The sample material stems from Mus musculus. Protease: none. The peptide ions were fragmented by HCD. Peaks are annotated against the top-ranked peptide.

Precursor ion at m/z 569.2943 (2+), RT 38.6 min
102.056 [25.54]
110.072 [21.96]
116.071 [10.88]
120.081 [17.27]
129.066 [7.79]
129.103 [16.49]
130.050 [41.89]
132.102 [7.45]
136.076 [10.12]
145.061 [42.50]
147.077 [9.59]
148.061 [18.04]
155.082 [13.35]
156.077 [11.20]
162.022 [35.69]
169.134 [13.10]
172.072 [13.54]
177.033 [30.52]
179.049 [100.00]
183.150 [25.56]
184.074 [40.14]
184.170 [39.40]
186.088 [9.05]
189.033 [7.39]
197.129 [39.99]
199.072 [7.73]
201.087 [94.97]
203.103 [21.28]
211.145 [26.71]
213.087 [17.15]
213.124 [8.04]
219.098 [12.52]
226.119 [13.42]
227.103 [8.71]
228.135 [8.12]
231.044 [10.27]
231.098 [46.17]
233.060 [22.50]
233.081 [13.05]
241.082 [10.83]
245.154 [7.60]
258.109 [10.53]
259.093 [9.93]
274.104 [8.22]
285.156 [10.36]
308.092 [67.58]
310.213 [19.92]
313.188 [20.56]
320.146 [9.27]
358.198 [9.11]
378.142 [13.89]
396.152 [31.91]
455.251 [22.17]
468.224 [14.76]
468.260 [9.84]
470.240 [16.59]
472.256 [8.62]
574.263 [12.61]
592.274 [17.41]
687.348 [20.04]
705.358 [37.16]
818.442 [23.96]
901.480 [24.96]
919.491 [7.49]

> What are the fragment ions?
a1+	102.056
imm(H)	110.072
y2-H2O+	201.087
y2+	219.098
a2+	231.098
b2-H2O+	241.082
b2+	259.093
int PVL	310.213
y3+	320.146
b3-H2O+	378.142
b3+	396.152
b5-H2O+	574.263
b5+	592.274
b6-H2O+	687.348
b6+	705.358
b7+	818.442
b8-H2O+	901.480
b8+	919.491

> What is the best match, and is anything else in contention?
EEHPVLLTEA (very high)